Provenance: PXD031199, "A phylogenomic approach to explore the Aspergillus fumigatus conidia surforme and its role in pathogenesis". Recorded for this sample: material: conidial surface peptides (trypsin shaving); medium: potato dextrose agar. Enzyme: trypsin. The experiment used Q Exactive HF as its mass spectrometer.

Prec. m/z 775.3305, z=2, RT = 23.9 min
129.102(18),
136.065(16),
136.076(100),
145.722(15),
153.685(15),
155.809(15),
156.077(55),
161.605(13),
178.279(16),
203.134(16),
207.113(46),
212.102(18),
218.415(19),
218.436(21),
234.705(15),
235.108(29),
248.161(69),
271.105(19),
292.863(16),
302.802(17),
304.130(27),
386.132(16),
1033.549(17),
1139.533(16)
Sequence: YASAVEDHYKDDH
Confidence: 75%
Measured neutral mass: 1548.646 Da
What each peak is:
imm Y	136.076
y1	156.077
a2	207.113
b2	235.108
y2	271.105
b3-H2O	304.130
y3	386.132